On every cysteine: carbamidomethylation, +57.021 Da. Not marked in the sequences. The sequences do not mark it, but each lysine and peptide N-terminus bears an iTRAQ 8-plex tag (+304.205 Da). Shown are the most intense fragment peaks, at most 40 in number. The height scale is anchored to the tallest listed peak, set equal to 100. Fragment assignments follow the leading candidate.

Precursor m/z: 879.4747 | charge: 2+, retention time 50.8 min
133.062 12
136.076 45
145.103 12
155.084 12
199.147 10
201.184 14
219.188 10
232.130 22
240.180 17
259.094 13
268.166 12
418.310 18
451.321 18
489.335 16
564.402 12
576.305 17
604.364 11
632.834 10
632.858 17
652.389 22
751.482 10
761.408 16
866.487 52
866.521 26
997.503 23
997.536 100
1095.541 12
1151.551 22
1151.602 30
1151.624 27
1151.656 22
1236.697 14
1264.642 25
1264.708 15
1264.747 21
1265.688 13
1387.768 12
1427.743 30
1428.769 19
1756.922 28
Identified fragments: 133.062 (y1 +N), 232.130 (y2 +V), 761.408 (y7), 489.335 (b2 +IA), 652.389 (b3 +Y), 866.487 (b5 +VD), 997.536 (b6 +M), 1151.602 (b8 +PG), 1264.708 (b9 +I), 1427.743 (b10 +Y), 1236.697 (a9), 268.166 (int PGI), 136.076 (imm(Y))
Likeliest peptide: IAYVDMPGIYVVN
ID confidence: 0.99
Calculated monoisotopic mass: 1756.9376 Da
Matched intensity: 46%
Cleavages seen: 9 of 12
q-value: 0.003
Precursor neutral mass: 1756.935 Da
Peptide ends: one end was not made by the enzyme
Order taken from the database: I1-A2, V4-D5, P7-G8

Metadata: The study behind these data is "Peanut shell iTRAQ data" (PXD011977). Organism: Arachis hypogaea. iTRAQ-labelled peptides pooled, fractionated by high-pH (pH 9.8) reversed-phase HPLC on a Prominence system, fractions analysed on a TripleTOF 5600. Cleaved with trypsin. Spectra from TripleTOF 5600.